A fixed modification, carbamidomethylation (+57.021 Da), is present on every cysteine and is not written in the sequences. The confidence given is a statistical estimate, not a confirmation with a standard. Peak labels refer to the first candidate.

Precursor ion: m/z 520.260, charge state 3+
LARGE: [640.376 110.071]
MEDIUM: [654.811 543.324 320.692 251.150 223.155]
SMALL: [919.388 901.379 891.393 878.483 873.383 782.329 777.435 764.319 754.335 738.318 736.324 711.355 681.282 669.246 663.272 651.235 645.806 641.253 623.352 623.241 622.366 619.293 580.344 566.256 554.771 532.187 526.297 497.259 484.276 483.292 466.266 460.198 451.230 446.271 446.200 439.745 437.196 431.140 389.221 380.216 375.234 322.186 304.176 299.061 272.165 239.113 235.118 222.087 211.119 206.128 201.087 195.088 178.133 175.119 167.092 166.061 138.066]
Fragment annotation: 175.12 = y1, 375.23 = y3, 446.27 = y4, 543.32 = y5, 272.17 = y5++, 640.38 = y6, 320.69 = y6++, 777.44 = y7, 389.22 = y7++, 878.48 = y8, 439.75 = y8++, 497.26 = y9++, 554.77 = y10++, 619.29 = y11++, 654.81 = y12++, 711.36 = y13++, 251.15 = b2, 322.19 = b3, 451.23 = b4, 566.26 = b5, 681.28 = b6, 782.33 = b7, 919.39 = b8, 460.20 = b8++, 526.30 = y5-NH3, 622.37 = y6-H2O, 623.35 = y6-NH3, 380.22 = y7-H2O++, 645.81 = y12-H2O++, 304.18 = b3-H2O, 663.27 = b6-H2O, 764.32 = b7-H2O, 901.38 = b8-H2O, 223.16 = a2, 754.34 = a7, 891.39 = a8, 201.09 = int AE, 211.12 = int TH-CO, 235.12 = int HP, 239.11 = int TH, 431.14 = int AEDD, 466.27 = int PPASL, 110.07 = immonium H
Likeliest peptide: HLAEDDTHPPASLR, confident, 99%
Chemical formula: C66H103N21O23; Theoretical neutral mass: 1557.7536 Da; Share of listed intensity explained: 88%; Backbone bonds with an ion: 12 of 13; Source protein: Mucosal addressin cell adhesion molecule 1 (MADCAM1, Q13477); Position in protein: 347-360; Species: Homo sapiens; Observed mass: 1557.758 Da

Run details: Origin (species): Homo sapiens. Digest: trypsin. Method used for fragmentation: HCD.